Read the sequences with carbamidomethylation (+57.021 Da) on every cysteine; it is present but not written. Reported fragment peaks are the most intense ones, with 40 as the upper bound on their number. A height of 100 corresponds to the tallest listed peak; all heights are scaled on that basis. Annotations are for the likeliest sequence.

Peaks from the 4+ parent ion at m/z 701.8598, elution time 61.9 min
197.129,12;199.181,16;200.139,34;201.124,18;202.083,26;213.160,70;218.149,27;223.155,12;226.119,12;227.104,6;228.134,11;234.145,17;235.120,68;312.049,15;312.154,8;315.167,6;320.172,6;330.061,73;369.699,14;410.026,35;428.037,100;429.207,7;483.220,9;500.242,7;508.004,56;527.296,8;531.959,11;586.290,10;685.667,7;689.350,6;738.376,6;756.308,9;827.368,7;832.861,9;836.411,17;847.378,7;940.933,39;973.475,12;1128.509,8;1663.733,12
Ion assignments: y2+ at 218.149 | y6+ at 689.350 | y7+ at 836.411 | y8+ at 973.475 | y15++ at 940.933 | b2+ at 213.160 | y2-H2O+ at 200.139 | y2-NH3+ at 201.124 | y3-H2O+ at 315.167 | NSNL internal at 429.207
What it could be:
1. VLIANSNLVPHWATWEHFNELDAK [90%]
Formula: C130H190N34O36; Calculated monoisotopic mass: 2803.4082 Da; Error: +0.7 ppm; Bond coverage: 6 of 23; Residues the ladder does not order: V1-L2, I3-V9, P10-E16, N19-D22, A23-K24

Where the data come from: Phosphopeptide enrichment by HAMMOC; proteomics LC-MS/MS processed with MaxQuant. Proteins were subjected to digestion with trypsin.